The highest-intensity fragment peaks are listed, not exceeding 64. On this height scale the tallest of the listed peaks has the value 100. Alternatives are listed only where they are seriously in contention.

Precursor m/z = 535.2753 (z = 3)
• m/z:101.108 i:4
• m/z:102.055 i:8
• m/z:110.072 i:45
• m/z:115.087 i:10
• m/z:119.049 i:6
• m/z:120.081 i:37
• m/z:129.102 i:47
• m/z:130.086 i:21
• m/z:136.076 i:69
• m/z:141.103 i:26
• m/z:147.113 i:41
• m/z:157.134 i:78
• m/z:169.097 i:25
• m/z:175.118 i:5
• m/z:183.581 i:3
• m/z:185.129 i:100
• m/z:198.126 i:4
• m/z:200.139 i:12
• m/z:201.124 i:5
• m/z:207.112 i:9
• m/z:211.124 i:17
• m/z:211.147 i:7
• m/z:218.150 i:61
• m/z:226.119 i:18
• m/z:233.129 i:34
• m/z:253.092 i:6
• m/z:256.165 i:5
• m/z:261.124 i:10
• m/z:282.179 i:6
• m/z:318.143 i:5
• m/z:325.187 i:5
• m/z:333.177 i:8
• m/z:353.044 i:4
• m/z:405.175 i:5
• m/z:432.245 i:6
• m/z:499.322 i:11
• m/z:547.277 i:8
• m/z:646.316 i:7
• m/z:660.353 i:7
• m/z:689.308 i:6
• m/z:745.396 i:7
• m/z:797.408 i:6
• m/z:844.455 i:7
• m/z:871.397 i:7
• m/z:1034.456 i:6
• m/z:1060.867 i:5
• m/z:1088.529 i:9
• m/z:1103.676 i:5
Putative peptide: LAAPYGSFHIDVDAK, probability 99%
PTMs: none; Error: -0.1 ppm; Matched intensity: 81%; Cleavages seen: 10 of 14; From protein: Flavohemoprotein (hmp, P39662); Position in protein: 252-266; Species: Cupriavidus necator; Measured neutral mass: 1602.804 Da; Order taken from the database: L1-A2, P4-Y5, G6-F8
Identified fragments: 101.108 imm(K), 110.072 imm(H), 120.081 imm(F), 129.102 y1-18, 130.086 y1-17, 136.076 imm(Y), 141.103 internal AP-28, 147.113 y1, 157.134 a2, 169.097 internal AP, 185.129 b2, 200.139 y2-18, 201.124 y2-17, 218.150 y2, 233.129 internal PY-28, 256.165 b3, 261.124 internal PY, 318.143 internal PYG, 333.177 y3, 405.175 internal PYGS, 432.245 y4, 547.277 y5, 660.353 y6, 689.308 internal PYGSFH, 797.408 y7, 1088.529 y10

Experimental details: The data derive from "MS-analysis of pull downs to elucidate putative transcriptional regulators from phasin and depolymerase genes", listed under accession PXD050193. The sample comes from Cupriavidus necator H16. The sample: strain: Re2058/pCB113 (derived from H16); material: promoter pull-down eluate from crude protein extract; medium: mineral salts medium with canola oil and urea; treatment: promoter DNA pull-down. Digestion protease: trypsin. Which instrument? Q Exactive HF. Where isotope peaks gave a fragment's charge, it was converted to its singly charged m/z.